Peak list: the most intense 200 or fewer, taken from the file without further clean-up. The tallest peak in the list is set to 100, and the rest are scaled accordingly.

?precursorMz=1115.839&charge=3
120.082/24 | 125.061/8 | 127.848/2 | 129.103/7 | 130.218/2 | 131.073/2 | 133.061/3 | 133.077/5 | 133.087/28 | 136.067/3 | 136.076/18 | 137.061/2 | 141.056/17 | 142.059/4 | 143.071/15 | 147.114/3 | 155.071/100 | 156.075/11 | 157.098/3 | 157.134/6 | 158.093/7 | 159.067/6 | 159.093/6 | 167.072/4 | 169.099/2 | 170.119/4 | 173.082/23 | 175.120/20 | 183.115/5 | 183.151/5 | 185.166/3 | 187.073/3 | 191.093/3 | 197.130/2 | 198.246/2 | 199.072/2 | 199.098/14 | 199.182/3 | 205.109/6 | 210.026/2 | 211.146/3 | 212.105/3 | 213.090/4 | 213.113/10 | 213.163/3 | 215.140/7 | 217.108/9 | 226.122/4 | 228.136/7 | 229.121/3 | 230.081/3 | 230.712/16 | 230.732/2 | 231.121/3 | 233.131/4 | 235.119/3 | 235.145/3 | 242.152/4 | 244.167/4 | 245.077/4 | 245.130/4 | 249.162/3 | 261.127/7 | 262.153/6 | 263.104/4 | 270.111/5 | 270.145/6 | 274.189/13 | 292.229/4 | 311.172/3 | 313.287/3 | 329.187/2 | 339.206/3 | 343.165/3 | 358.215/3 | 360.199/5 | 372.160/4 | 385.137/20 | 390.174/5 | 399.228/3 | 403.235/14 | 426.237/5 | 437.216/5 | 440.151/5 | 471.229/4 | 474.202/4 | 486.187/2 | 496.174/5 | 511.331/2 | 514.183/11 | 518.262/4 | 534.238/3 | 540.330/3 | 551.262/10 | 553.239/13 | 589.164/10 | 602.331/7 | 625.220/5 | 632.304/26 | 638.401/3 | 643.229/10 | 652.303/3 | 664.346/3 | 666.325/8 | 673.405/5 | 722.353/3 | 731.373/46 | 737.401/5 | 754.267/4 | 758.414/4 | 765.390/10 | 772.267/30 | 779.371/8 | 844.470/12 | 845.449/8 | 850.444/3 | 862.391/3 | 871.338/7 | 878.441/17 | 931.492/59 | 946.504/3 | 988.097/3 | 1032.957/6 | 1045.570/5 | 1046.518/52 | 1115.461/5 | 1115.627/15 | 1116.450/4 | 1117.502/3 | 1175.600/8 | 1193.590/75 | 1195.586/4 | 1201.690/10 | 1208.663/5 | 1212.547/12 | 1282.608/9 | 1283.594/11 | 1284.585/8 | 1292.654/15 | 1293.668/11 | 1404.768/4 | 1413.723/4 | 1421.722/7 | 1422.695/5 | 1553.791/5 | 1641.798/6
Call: LYEM(+15.99)LVGESPFPGDDEEEVFDSIVNDEVR - possible, 50% or IYEM(+15.99)LVGESPFPGDDEEEVFDSIVNDEVR - possible, 50%
Measured neutral mass: 3344.495 Da
Marked peaks (top candidate): {"120.082": "immonium F", "136.076": "immonium Y", "158.093": "y1-NH3", "175.120": "y1", "249.162": "a2", "270.111": "int. PGD", "274.189": "y2", "360.199": "int. M(+15.99)LV", "372.160": "int. EM(+15.99)L-H2O", "385.137": "int. PGDD", "390.174": "int. EM(+15.99)L", "399.228": "int. LVGE", "403.235": "y3", "440.151": "int. YEM(+15.99)", "514.183": "int. PGDDE", "518.262": "y4", "553.239": "b4", "632.304": "y5", "643.229": "int. PGDDEE", "666.325": "b5", "731.373": "y6", "737.401": "a6", "758.414": "b7-CH4SO", "765.390": "b6", "844.470": "y7", "931.492": "y8", "1046.518": "y9", "1193.590": "y10", "1282.608": "b11", "1292.654": "y11", "1293.668": "y11 isotope"}

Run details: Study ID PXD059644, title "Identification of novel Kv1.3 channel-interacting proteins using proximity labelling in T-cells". Sample organism: Homo sapiens. Sample conditions: strain: Jurkat clone E6-1; material: cells; medium: RPMI-1640 with 10% FBS. The protein sample was treated with trypsin for digestion. Spectrometer: Q Exactive. Where isotope peaks gave a fragment's charge, it was converted to its singly charged m/z.